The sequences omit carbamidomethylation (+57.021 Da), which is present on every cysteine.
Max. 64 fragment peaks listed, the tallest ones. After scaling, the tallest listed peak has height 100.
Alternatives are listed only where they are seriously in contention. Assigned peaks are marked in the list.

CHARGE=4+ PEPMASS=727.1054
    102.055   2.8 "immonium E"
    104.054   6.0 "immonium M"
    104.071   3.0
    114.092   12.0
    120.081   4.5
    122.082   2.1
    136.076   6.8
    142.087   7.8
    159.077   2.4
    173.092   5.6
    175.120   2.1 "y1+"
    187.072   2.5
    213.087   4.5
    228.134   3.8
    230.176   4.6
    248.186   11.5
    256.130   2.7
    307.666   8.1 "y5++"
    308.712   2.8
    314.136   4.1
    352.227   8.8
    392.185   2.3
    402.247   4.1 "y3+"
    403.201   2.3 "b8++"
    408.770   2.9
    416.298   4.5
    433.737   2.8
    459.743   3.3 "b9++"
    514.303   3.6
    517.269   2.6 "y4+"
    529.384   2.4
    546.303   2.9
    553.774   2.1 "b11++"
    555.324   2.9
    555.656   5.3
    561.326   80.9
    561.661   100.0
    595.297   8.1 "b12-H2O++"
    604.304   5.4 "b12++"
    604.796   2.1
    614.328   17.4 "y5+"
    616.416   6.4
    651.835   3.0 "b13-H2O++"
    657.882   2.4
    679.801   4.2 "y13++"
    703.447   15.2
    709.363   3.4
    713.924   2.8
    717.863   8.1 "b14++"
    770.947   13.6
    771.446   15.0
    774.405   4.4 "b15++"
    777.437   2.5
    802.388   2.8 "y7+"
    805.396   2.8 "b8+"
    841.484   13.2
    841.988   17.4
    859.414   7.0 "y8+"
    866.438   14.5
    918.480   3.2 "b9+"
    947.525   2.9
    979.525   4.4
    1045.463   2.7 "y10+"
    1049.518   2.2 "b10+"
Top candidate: SGHVSHSLLMGTINIPDTGEGGMPDLNR
Reliability: 0.99
Calculated monoisotopic mass: 2904.3858 Da
Mass error: +2.3 ppm
Intensity explained: 20%
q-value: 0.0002
Neutral mass: 2904.392 Da

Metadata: The biological material was derived from Marchantia polymorpha. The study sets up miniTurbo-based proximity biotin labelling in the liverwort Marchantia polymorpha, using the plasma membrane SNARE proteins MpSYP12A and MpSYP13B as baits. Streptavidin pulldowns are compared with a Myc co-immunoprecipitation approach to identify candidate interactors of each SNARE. Proteins were proteolysed with trypsin. The fragmentation method was HCD, and the measurements were made on Q Exactive.